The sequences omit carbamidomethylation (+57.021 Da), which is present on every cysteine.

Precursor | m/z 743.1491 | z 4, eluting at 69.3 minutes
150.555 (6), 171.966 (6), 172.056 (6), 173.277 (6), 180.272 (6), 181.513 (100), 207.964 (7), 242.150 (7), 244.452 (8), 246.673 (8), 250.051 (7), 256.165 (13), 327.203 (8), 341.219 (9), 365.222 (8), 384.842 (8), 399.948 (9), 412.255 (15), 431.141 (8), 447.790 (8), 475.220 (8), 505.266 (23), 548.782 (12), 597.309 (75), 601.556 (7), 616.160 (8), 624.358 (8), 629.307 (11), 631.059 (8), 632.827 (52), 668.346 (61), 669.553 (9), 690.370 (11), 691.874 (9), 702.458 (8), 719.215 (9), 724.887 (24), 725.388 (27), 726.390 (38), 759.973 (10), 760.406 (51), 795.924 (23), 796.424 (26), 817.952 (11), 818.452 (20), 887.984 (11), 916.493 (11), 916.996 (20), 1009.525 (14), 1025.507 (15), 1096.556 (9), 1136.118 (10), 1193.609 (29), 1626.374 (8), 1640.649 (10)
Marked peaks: 242.150 int. VAA, 256.165 int. ALA, 327.203 int. ALAA, 341.219 b4, 412.255 b5, 505.266 y8²⁺, 548.782 y9²⁺, 597.309 y10²⁺, 629.307 b7, 632.827 y11²⁺, 668.346 y12²⁺, 724.887 y13²⁺, 725.388 y29⁴⁺, 760.406 y14²⁺, 795.924 y15²⁺, 796.424 y15²⁺ 13C, 887.984 y17²⁺, 916.493 y18²⁺, 916.996 y18²⁺ 13C, 1009.525 y8, 1025.507 b11, 1096.556 y9, 1193.609 y10
Peptide candidates:
1. AVVAAGCAPDLIGALAALAAPSPLCHDVLR (fairly confident)
Matched intensity: 58%
Bond coverage: 15 of 29
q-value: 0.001
Precursor neutral mass: 2968.567 Da
Order taken from the database: V2-A4, G6-C7, A8-L11, A14-L15, P23-R30

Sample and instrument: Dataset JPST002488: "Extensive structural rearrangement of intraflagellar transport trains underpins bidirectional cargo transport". The origin of the sample is Chlamydomonas reinhardtii. Recorded for this sample: strain: CC-4422 (dhc1b-3, mt+); genotype: dhc1b-3 temperature-sensitive dynein-2 heavy chain mutant; material: cilia; treatment: 34 °C for 10 hours, in situ DSSO cross-linking; medium: Tris-acetate-phosphate (TAP); extract: DSSO cross-linked peptides, size exclusion chromatography fraction; fraction: SEC A3. Digest: trypsin. Which instrument? Orbitrap Eclipse.